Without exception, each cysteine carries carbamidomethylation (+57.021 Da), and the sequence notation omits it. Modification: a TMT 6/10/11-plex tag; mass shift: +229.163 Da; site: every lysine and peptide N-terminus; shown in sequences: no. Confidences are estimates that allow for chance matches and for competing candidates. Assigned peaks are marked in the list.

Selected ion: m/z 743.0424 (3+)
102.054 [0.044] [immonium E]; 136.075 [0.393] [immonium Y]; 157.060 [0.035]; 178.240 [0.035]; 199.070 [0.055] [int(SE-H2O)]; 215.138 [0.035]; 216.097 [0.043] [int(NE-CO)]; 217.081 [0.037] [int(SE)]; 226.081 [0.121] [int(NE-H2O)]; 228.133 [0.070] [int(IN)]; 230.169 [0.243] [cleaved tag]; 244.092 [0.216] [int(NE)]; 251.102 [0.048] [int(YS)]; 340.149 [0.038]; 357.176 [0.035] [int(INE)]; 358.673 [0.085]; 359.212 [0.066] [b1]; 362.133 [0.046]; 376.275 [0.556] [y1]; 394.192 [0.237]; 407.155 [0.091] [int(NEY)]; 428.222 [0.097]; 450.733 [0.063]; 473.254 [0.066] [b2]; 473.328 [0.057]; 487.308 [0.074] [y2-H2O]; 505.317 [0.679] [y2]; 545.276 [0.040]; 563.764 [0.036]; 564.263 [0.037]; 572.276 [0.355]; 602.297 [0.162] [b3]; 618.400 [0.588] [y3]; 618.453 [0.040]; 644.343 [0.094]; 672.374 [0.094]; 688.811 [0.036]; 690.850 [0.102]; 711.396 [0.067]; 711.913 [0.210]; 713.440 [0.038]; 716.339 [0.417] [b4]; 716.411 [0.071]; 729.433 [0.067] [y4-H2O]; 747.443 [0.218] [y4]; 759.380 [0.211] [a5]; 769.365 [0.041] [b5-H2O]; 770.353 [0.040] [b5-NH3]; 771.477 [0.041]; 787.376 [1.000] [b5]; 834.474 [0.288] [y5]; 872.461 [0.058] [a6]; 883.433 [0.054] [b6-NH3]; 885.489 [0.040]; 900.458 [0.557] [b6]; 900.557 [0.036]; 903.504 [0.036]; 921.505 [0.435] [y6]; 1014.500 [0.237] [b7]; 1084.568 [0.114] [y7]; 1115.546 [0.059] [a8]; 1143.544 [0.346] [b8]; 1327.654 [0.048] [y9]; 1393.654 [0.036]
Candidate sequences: {"ENENAINEYSSELEK": "near certain"}
Share of listed intensity explained: 78%
Cleavages seen: 14 of 14
From protein: Fibrinogen beta chain (FGB, A0ABI7Z0Z5)
Observed mass: 2226.105 Da
Residues whose order the peaks leave open: none

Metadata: Taxon: Felis catus. Sample conditions: material: kidney cortex. Digestion protease: trypsin. MS used: Orbitrap Fusion Lumos.